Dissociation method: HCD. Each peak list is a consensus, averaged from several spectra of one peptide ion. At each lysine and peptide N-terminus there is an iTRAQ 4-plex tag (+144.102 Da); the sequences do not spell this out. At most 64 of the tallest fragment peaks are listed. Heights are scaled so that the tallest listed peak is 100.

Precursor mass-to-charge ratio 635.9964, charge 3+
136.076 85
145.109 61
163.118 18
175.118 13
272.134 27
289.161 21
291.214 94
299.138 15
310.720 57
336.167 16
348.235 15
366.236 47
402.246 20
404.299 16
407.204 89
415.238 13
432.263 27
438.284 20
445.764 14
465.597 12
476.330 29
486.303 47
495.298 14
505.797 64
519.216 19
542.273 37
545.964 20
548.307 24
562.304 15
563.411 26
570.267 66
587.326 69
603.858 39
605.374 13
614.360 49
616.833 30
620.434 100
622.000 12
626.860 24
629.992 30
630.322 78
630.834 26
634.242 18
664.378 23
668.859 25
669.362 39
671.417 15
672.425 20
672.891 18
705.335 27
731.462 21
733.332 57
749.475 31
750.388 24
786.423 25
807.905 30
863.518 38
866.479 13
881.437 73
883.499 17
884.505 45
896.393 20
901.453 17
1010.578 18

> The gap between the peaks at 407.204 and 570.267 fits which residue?
The residue matching the gap of 163.063 is tyrosine (Y), residue mass 163.063.

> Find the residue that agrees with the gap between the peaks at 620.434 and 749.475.
Gap: 129.041 | Match: glutamate (E) | Residue mass: 129.043

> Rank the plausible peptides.
FDYYYFNEGKK (almost certain, 99%)

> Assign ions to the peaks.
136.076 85 Y immonium
145.109 61 intact tag
163.118 18 n/a
175.118 13 n/a
272.134 27 n/a
289.161 21 n/a
291.214 94 y1
299.138 15 n/a
310.720 57 y3^2+
336.167 16 n/a
348.235 15 n/a
366.236 47 y4-H2O^2+
402.246 20 n/a
404.299 16 n/a
407.204 89 b2
415.238 13 n/a
432.263 27 y5^2+
438.284 20 n/a
445.764 14 n/a
465.597 12 n/a
476.330 29 n/a
486.303 47 n/a
495.298 14 n/a
505.797 64 y6^2+
519.216 19 n/a
542.273 37 a3
545.964 20 n/a
548.307 24 n/a
562.304 15 n/a
563.411 26 y2
570.267 66 b3
587.326 69 y7^2+
603.858 39 n/a
605.374 13 n/a
614.360 49 n/a
616.833 30 n/a
620.434 100 y3
622.000 12 n/a
626.860 24 n/a
629.992 30 p-H2O^3+
630.322 78 p-NH3^3+
630.834 26 n/a
634.242 18 n/a
664.378 23 n/a
668.859 25 y8^2+
669.362 39 y8^2+ isotope
671.417 15 n/a
672.425 20 n/a
672.891 18 n/a
705.335 27 a4
731.462 21 y4-H2O
733.332 57 b4
749.475 31 y4
750.388 24 y9^2+
786.423 25 n/a
807.905 30 y10^2+
863.518 38 y5
866.479 13 n/a
881.437 73 n/a
883.499 17 n/a
884.505 45 n/a
896.393 20 b5
901.453 17 n/a
1010.578 18 y6

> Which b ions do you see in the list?
b2, b3, b4 and b5.

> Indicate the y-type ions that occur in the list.
y1, y2, y3, y4, y5, y6, y7, y8, y9 and y10.